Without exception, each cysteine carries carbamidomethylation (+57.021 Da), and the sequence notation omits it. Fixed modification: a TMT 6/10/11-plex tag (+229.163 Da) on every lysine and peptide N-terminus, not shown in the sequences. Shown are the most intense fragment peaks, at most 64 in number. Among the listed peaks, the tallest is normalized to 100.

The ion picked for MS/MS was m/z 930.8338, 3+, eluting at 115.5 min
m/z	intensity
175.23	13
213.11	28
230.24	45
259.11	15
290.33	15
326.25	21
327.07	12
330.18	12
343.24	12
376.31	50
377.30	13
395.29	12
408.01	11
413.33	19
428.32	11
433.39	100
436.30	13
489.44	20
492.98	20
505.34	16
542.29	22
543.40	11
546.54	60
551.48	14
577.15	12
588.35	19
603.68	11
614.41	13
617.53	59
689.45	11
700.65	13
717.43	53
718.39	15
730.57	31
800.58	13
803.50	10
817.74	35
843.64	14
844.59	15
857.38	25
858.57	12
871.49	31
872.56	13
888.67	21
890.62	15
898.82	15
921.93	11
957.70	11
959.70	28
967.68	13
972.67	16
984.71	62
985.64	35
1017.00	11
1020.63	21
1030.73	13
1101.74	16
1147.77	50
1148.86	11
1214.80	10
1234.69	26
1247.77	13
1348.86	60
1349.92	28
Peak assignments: y1 = 376.31; y1 isotope = 377.30; y2 = 433.39; b2 = 489.44; y3 = 546.54; y4 = 617.53; a4 = 689.45; b4 = 717.43; b4 isotope = 718.39; y5 = 730.57; y6-17 = 800.58; y6 = 817.74; b6 = 871.49; b6 isotope = 872.56; y7 = 888.67; y8 = 959.70; b7-17 = 967.68; b7 = 984.71; b7 isotope = 985.64; y9 = 1030.73; b8 = 1147.77; b8 isotope = 1148.86; b9 = 1234.69; b10 = 1348.86; b10 isotope = 1349.92
Putative peptide: VCNNPGLYSNPDLSAAASLALGK
Confidence: 0.99
Mods: only the fixed ones; Molecular formula: C116[13C]8H202N30[15N]2O38S; Bond coverage: 16 of 22; Residues the ladder does not order: V1-C2, P5-G6, P11-S14

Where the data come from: organism=Homo sapiens. The proteins underwent trypsin digestion. Fragmentation: HCD; instrument: Orbitrap Fusion. The fragment scans are low resolution (about ±0.5 m/z).